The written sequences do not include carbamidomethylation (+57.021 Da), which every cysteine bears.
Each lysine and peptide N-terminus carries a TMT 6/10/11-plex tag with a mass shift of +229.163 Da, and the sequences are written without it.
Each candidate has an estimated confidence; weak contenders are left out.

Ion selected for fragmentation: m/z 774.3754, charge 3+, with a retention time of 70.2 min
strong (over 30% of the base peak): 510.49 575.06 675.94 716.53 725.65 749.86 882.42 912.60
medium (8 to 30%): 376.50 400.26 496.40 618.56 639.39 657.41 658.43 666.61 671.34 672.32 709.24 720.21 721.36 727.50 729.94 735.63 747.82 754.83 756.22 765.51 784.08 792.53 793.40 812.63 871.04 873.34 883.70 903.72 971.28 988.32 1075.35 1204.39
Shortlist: {"GGLNTPLHESDFSGVT[+79.9663]PQR": "90%", "GGLNTPLHESDFS[+79.9663]GVTPQR": "10%"}
The fragments leave the site open.
Modified residues: phosphorylation on T16
Molecular formula: C94[13C]4H155N27[15N]O35P
Monoisotopic mass: 2320.1052 Da
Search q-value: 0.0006
Protein: Cell division cycle 5-like protein (CDC5L, Q99459)
Location: 381-399
Organism: Homo sapiens
Observed mass: 2320.104 Da
Order not fixed by the main ion series: G1-T5, P6-L7, S13-V15, P17-R19
Explained peaks (top candidate): y3 at 400.26; b8++ at 510.49; b9++ at 575.06; b10++ at 618.56; y6-H3PO4 at 639.39; y12-H3PO4++ at 671.34; b5 at 672.32; b11++ at 675.94; y12++ or y6-NH3 at 720.21; b12++ at 749.86; b13-H2O++ at 784.08; b15++ at 871.04; y8-H3PO4 at 873.34; b7 at 882.42; b16-H3PO4++ at 912.60; y8 at 971.28

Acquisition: This sample is of Homo sapiens origin. Sample details: strain: HEK293T; material: cells; extract: phosphopeptide enrichment (Fe-NTA); fraction: 1. The proteins underwent trypsin digestion. Spectra from Orbitrap Fusion Lumos, fragmentation method CID. Fragment m/z values are accurate only to about 0.5.